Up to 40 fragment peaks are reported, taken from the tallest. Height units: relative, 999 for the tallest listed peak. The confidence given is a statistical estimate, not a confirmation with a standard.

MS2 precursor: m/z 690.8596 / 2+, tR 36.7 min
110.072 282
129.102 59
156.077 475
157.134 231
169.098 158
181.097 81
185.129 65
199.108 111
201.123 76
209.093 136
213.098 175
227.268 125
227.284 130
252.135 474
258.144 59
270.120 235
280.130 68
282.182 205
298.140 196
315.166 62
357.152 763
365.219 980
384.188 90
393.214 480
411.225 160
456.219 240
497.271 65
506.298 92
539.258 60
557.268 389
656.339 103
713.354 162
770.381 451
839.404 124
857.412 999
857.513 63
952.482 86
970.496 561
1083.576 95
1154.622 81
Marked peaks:
y_1 +H 156.077
y_2 +G 213.098
y_3 +G 270.120
y_4 +S 357.152
y_5 +V 456.219
y_6 +T 557.268
y_7 +V 656.339
y_8 +G 713.354
y_9 +G 770.381
y_10 +S 857.412
y_11 +L 970.496
y_12 +L 1083.576
y_13 +A 1154.622
b_3 +EPA 298.140
b_4 +L 411.225
y_6-H2O 539.258
y_10-H2O 839.404
y_11-H2O 952.482
b_2-H2O 209.093
b_3-H2O 280.130
b_4-H2O 393.214
b_5-H2O 506.298
a_2 199.108
int. AL-CO 157.134
int. PA 169.098
int. AL 185.129
int. LS 201.123
int. LSG 258.144
int. PAL 282.182
int. LSGG 315.166
immonium H 110.072
What it could be: {"EPALLSGGVTVSGGH": "99%"}
Error: +0.1 ppm | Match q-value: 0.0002 | Measured neutral mass: 1379.705 Da | Order not fixed by the main ion series: E1-P2

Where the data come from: Cleaved with trypsin. Acquired with HCD fragmentation.